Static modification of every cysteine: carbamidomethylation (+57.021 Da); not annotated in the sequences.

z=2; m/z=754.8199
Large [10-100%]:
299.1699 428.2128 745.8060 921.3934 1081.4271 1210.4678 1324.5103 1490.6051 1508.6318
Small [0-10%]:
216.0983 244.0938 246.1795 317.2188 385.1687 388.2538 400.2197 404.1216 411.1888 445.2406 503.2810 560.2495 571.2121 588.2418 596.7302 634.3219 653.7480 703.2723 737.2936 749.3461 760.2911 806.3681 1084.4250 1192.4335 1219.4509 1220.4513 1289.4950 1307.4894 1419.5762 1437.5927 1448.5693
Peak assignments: int NE-CO at 216.0983, int NE at 244.0938, y2 at 246.1795, b3 at 299.1699, y3 at 317.2188, y4 at 388.2538, a4 at 400.2197, int NEC at 404.1216, b4-NH3 at 411.1888, b4 at 428.2128, y5 at 503.2810, a5 at 560.2495, b5-NH3 at 571.2121, b5 at 588.2418, y11-H2O²⁺ at 596.7302, y6 at 634.3219, y12-H2O²⁺ at 653.7480, b6 at 703.2723, precursor-H2O²⁺ at 745.8060, y7 at 749.3461, b7 at 760.2911, y8 at 806.3681, y9 at 921.3934, y10 at 1081.4271, y11 at 1210.4678, y12-NH3 at 1307.4894, y12 at 1324.5103, y13-H2O at 1419.5762, y13 at 1437.5927, precursor at 1508.6318
Best hit: ALNECN[+0.9840]GDMDAAVK (99%)
Modified residues: deamidation on N6
Error: -2.0 ppm
Intensity explained: 87%
Backbone bonds with an ion: 12 of 13
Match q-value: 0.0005
Source protein: Elongation factor Ts (tsf, B2UPX5)

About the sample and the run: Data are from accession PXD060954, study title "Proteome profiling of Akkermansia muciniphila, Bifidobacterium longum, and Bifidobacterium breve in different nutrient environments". Sampled organism(s): Akkermansia muciniphila ATCC BAA-835. Recorded for this sample: strain: ATCC BAA-835; treatment: monoculture; medium: BHI base medium; material: cell pellet; time: 24 h. Digestion of the proteins employed trypsin. The instrument was timsTOF Pro.